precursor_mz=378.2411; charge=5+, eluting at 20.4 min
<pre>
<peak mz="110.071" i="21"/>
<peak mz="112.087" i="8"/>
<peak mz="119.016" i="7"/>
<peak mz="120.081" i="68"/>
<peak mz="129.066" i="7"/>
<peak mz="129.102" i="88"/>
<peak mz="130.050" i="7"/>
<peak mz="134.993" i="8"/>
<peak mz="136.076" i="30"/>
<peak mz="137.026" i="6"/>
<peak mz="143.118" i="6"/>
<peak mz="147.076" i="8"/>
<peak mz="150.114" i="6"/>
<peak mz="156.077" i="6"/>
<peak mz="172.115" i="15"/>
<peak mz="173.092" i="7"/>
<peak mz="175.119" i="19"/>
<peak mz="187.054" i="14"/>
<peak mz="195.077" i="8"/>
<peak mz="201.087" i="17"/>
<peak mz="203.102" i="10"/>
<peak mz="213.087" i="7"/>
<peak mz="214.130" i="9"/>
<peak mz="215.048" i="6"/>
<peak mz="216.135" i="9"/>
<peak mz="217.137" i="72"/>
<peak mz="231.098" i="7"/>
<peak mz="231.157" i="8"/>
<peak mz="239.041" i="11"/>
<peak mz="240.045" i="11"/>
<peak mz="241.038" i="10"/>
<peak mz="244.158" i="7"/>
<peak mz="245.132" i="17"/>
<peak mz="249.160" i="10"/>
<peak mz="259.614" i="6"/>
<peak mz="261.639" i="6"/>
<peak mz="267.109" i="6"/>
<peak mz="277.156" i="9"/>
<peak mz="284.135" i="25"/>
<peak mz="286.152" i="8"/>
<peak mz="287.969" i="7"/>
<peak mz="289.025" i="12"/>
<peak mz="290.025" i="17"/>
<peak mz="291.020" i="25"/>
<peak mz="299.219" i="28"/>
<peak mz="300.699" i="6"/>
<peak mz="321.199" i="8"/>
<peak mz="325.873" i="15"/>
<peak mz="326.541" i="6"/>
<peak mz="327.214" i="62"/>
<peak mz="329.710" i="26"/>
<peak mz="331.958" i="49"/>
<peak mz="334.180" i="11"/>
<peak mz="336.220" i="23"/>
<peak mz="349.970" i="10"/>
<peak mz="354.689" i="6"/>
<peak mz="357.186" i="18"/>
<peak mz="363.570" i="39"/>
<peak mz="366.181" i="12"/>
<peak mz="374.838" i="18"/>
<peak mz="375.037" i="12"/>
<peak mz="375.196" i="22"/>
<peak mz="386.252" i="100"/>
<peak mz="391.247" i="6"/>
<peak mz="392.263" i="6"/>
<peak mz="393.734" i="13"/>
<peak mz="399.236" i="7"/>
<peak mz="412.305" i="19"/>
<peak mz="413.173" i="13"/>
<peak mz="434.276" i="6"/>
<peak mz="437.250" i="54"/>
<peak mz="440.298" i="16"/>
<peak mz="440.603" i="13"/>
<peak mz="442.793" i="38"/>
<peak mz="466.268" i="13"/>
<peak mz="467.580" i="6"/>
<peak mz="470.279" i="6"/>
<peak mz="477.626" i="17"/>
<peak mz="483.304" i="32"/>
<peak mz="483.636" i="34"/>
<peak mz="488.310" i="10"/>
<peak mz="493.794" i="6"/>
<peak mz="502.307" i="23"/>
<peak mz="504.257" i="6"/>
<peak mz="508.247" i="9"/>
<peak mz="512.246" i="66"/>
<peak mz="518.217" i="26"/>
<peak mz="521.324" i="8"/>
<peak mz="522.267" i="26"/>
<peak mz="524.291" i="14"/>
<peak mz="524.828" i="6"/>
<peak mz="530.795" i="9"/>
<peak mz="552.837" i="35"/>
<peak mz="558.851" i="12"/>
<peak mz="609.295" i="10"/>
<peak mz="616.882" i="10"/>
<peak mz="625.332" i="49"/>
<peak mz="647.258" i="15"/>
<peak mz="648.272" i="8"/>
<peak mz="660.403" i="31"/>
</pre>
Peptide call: RGIIKSKGYILQAKRR (0.99)
Modifications: none
Elemental formula: C84H151N29O20
Precursor mass error: +0.1 ppm
Intensity explained: 33%
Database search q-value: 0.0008
From protein: Glutamate--cysteine ligase regulatory subunit (GCLM, P48507)
Residues: 257-272
Precursor neutral mass: 1886.169 Da
Order taken from the database: R1-G2, G8-Y9, Q12-R15
Matched peaks:
* 175.12 = y1+
* 329.71 = y5++
* 386.25 = y6++
* 442.79 = y7++
* 552.84 = y9++
* 616.88 = y10++
* 660.40 = y11++
* 440.60 = y11+++
* 483.30 = y12+++
* 214.13 = b2+
* 327.21 = b3+
* 440.30 = b4+
* 392.26 = b7++
* 502.31 = b9++
* 558.85 = b10++
* 321.20 = y5-NH3++
* 434.28 = y7-NH3++
* 493.79 = b9-NH3++
* 299.22 = a3+
* 412.31 = a4+
* 374.84 = parent-NH3^5
* 112.09 = R-NH3 immonium
* 136.08 = Y immonium
* 375.04 = parent-NH3^5 13C
* 483.64 = y12+++ 13C

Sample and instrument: The study covers Escherichia coli and Homo sapiens. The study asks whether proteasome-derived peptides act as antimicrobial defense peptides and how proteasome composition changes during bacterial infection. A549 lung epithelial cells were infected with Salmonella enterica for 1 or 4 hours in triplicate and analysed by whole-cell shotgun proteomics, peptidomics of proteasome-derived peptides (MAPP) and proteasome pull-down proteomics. The sample: strain: A549; material: cells. Enzyme field: none; sample not digested. Fragment spectra were generated by HCD and measured on Orbitrap Exploris 480.